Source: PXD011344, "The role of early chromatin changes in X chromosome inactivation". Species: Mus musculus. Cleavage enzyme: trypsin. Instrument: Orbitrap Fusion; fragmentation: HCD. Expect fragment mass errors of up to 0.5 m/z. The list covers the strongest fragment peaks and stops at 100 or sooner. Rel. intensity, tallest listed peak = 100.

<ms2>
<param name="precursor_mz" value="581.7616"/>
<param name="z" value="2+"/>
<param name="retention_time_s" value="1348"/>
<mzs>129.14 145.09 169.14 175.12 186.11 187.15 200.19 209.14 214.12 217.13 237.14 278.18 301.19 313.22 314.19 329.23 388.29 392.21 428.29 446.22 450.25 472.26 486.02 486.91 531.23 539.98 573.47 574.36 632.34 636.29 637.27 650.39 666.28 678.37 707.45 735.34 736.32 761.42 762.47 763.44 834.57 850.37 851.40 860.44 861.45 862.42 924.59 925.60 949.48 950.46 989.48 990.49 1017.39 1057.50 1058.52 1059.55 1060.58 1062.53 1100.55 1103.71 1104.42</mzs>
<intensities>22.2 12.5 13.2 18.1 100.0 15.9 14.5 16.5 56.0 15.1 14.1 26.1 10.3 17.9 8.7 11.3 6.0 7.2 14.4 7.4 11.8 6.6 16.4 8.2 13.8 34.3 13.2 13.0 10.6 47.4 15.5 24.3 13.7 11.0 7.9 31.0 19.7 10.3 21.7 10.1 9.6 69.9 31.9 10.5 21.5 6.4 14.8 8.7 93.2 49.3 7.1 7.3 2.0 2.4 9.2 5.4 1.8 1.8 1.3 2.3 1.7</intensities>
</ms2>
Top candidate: NVVDVGEGDCR (99%)
PTMs: none
Theoretical neutral mass: 1161.5084 Da
Intensity explained: 53%
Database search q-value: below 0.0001
Species: Mus musculus
Precursor neutral mass: 1161.509 Da
Annotation:
mz,ion
175.12,y1
278.18,y2
450.25,y4
636.29,y6
735.34,y7
850.37,y8
949.48,y9
214.12,b2
313.22,b3
428.29,b4
186.11,a2
637.27,y6 M+1
851.40,y8 M+1
950.46,y9 M+1